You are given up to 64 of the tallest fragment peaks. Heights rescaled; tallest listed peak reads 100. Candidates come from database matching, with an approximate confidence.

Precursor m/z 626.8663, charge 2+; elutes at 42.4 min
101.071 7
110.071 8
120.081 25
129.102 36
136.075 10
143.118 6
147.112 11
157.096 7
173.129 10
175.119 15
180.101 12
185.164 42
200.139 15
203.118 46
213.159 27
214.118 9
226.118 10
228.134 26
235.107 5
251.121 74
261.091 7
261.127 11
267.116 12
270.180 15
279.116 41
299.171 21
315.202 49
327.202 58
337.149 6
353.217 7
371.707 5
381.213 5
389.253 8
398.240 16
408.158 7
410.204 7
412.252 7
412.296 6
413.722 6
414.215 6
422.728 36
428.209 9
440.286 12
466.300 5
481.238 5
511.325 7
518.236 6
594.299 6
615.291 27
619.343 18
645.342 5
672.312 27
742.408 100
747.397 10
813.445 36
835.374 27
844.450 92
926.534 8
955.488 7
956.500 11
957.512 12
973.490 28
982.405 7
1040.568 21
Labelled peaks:
147.112,y1 +K
315.202,y3 +PA
742.408,y8
371.707,y8++
813.445,y9 +A
926.534,y10 +L
1040.568,y11 +N
213.159,b2 +IV
327.202,b3 +N
440.286,b4 +L
511.325,b5 +A
129.102,y1-H2O
200.139,y2-H2O
185.164,a2
299.171,NLA internal
398.240,VNLA internal
Shortlist:
  IVNLAPSGSVPAK [very high, 99%]
Modified residues: none | Formula: C56H97N15O17 | Calculated mass: 1251.7187 Da | Precursor mass error: -0.5 ppm | Matched intensity: 38% | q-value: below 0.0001 | Precursor neutral mass: 1251.718 Da | Order not shown by the fragments: I1-V2, P6-V10, P11-A12
Another precursor seems to contribute: FMEPQTETIR (2+), giving y1 175.119, b2 279.116, b3 408.158, y5 619.343, y6 747.397, y7 844.450, y8 973.490

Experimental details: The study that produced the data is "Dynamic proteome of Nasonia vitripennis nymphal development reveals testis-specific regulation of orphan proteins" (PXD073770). The sample was prepared from Nasonia vitripennis. The sample was digested using trypsin. The experiment used Q Exactive HF as its mass spectrometer.